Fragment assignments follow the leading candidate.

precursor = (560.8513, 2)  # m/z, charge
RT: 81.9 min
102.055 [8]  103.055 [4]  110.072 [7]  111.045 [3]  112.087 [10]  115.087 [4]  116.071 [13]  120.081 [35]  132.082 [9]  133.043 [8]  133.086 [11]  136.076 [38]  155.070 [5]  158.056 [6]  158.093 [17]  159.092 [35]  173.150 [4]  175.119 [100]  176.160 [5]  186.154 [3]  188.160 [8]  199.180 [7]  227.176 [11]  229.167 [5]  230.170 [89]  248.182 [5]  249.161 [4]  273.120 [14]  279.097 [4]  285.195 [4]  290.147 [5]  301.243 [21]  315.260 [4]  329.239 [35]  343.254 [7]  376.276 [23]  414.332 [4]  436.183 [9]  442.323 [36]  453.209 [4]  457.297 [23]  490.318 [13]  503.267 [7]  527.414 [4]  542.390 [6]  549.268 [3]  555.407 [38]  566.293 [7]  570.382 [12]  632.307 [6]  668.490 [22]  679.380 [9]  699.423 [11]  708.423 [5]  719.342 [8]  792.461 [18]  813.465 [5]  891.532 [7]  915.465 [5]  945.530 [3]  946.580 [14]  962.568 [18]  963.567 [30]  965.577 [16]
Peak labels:
mz,ion
175.12,y1 +R
290.15,y2 +D
453.21,y3 +Y
566.29,y4 +I
679.38,y5 +I
343.25,b1 +[TMT6plex]-I
442.32,b2 +V
555.41,b3 +I
668.49,b4 +I
946.58,b6 +YD
158.09,y1-NH3
273.12,y2-NH3
436.18,y3-NH3
549.27,y4-NH3
315.26,a1
414.33,a2
527.41,a3
112.09,Imm-R-NH3
136.08,Imm-Y
230.17,tag ion
Putative peptide: [TMT6plex]-IVIIYDR
ID confidence: 0.30
Runners-up: [TMT6plex]-IVIYIDR - 0.20; [TMT6plex]-LVLYIDR - 0.20; something else - 0.30
Observed mass: 1119.688 Da
Probable second peptide in the scan: [TMT6plex]-INIENC[Carbamidomethyl]FANK[TMT6plex] [z=3] - y1 376.28, b2 457.30, y2 490.32, b3 570.38, b4 699.42, y4 708.42, b5 813.47

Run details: The biological source of the sample is Felis catus. enzyme=trypsin. These spectra were measured on Q Exactive.